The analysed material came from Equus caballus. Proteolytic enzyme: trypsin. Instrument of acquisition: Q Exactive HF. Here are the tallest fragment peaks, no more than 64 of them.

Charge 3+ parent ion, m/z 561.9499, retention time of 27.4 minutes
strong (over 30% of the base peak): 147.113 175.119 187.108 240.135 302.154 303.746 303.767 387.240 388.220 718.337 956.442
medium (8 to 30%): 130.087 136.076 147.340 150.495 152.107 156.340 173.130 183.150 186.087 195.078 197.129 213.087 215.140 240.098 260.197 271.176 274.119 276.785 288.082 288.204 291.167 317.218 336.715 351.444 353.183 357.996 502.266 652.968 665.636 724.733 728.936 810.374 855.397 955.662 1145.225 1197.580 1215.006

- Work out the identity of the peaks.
  - y1 +K, 147.113
- y3 +GS, 291.167
- y4 +P, 388.220
- y5 +N, 502.266
- y7 +SE, 718.337
- y8 +H, 855.397
- y9 +T, 956.442
- y12 +GAL, 1197.580
- y1-NH3, 130.087
- b3-H2O, 240.135

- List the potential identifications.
  GSLTQGALTHSENPGSK
Estimated confidence: secure, 99%
Other contenders: none found

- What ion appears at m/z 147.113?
  For m/z 147.113, the assignment is y1: the last residue (K), charge 1+.

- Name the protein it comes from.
  LIM and calponin homology domains 1 (LIMCH1, A0A3Q2GZ75), residues 1437 to 1453; it is shared, with other genes numbering 1.

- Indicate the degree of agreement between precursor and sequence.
  That is an error of +3.3 ppm, since the calculated m/z is 561.9481.

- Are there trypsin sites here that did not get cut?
  No.